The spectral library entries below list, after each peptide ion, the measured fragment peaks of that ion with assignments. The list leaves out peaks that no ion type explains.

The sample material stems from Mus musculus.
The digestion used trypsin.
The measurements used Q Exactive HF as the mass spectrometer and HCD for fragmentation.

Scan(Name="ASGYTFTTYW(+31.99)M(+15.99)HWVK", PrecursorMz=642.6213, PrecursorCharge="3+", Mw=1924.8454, peakList={136.076: (100, "immonium Y"), 141.066: (14, "b2-H2O"), 147.113: (39, "y1"), 159.077: (44, "b2"), 159.092: (22, "immonium W"), 198.088: (29, "b3-H2O"), 216.100: (8, "b3"), 246.182: (22, "y2"), 304.129: (15, "internal GYT-H2O"), 308.124: (10, "internal SGY"), 322.140: (18, "internal GYT"), 358.681: (8, "y5²⁺"), 432.258: (21, "y3"), 569.318: (14, "y4"), 650.295: (11, "y9²⁺"), 652.353: (12, "y5-CH4SO"), 714.822: (9, "y10-H2O²⁺"), 716.356: (48, "y5"), 723.829: (11, "y10²⁺"), 765.349: (10, "y11-H2O²⁺"), 774.343: (14, "y11²⁺"), 774.850: (16, "y11²⁺ 13C"), 934.415: (15, "y6"), 1097.483: (18, "y7"), 1198.528: (19, "y8"), 1235.575: (17, "y9-CH4SO"), 1299.566: (19, "y9")})
ID confidence: high